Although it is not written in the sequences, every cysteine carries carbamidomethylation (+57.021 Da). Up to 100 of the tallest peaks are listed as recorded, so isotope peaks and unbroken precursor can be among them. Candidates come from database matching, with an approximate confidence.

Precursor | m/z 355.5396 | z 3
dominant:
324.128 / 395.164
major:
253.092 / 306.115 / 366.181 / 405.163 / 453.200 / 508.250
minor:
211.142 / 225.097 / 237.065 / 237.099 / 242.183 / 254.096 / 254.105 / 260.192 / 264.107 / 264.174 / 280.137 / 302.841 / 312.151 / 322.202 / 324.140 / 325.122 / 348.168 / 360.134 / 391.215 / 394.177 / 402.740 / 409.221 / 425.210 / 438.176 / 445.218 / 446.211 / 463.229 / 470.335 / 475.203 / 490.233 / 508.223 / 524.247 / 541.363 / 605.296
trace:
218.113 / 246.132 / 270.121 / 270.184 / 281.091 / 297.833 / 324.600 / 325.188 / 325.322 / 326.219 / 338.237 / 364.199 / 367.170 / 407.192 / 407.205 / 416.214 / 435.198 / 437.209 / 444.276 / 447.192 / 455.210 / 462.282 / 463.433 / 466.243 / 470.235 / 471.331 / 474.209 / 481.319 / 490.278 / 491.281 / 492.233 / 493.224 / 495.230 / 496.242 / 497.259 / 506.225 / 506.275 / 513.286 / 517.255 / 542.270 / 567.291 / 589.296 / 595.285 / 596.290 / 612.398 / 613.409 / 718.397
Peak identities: 260.192 y2 | 470.335 y4 | 541.363 y5 | 612.398 y6 | 453.200 b4 | 524.247 b5 | 595.285 b6 | 242.183 y2-H2O | 435.198 b4-H2O | 506.225 b5-H2O | 425.210 a4 | 596.290 b6 M+1
Best match: SIDHAAPILK
Probability correct: 90%
Modified residues: none
Chemical formula: C48H81N13O14
Theoretical neutral mass: 1063.6026 Da
Precursor mass error: -5.3 ppm
Bonds covered: 4 of 9
Protein: GTPase HflX (hflX, A0A0H3C7H6)
Species: Caulobacter vibrioides
Precursor neutral mass: 1063.597 Da
Stretches of unproven order: S1-H4, P7-I8, L9-K10

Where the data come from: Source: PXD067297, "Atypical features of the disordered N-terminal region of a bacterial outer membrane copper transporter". The sample derives from Caulobacter vibrioides NA1000. Experimental condition: strain: NA1000; medium: PYE. Proteins were subjected to digestion with trypsin. Data were collected on timsTOF Pro.